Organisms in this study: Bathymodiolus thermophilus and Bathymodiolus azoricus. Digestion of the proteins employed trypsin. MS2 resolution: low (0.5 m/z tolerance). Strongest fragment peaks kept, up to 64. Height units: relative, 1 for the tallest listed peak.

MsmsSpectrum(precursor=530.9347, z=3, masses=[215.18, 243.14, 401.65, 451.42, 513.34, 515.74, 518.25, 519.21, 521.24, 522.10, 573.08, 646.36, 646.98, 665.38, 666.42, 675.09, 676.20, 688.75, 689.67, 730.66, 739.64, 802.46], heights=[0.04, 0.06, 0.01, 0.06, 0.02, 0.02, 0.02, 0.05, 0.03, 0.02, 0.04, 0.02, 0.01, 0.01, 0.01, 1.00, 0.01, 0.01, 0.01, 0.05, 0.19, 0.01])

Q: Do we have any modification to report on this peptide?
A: Nope.

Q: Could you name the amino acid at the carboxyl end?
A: Residue: arginine (R).

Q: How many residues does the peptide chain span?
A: It contains 13 residues.

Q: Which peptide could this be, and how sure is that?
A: IEGFNEVHVDYIR
Confidence in the match: high

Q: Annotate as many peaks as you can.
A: 802.46 y6; 573.08 y9 2+; 646.36 y10 2+; 675.09 y11 2+; 739.64 y12 2+; 243.14 b2; 215.18 a2

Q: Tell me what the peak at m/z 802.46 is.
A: Peak at m/z 802.46, assigned y6: the last 6 residues (HVDYIR), charge 1+.

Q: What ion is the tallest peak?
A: mz=675.09; ion=y11 2+; description=the last 11 residues (GFNEVHVDYIR), charge 2+

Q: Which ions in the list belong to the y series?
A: y6, y9, y10, y11 and y12.

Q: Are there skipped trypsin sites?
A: Missed cleavages: none.